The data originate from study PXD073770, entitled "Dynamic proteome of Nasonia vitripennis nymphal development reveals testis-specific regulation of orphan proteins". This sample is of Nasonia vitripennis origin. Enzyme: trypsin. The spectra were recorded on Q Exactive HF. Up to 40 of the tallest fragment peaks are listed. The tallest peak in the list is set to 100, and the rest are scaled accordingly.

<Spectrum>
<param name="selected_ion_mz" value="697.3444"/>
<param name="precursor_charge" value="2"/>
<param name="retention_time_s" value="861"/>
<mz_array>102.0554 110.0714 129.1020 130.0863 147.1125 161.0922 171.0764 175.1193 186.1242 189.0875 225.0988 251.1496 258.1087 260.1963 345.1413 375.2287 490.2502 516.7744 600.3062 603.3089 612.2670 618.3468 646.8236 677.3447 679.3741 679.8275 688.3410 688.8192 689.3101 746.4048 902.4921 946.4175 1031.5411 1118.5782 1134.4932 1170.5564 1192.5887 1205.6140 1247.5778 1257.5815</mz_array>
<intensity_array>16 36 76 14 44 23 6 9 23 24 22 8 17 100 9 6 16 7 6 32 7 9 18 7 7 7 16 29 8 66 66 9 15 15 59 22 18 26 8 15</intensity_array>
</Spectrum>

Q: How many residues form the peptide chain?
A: Residue count: 14.

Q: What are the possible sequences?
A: TSSSEGVGAKDDIK
Confidence in the match: 0.99

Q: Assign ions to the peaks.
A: {"147.1125": "y1", "260.1963": "y2", "375.2287": "y3", "490.2502": "y4", "618.3468": "y5", "746.4048": "y7", "902.4921": "y9", "1031.5411": "y10", "1118.5782": "y11", "1205.6140": "y12", "603.3089": "y12++", "646.8236": "y13++", "189.0875": "b2", "1134.4932": "b12", "1247.5778": "b13", "129.1020": "y1-H2O", "130.0863": "y1-NH3", "171.0764": "b2-H2O", "258.1087": "b3-H2O", "345.1413": "b4-H2O", "161.0922": "a2", "688.3410": "parent-H2O++", "688.8192": "parent-NH3++", "102.0554": "Imm-E"}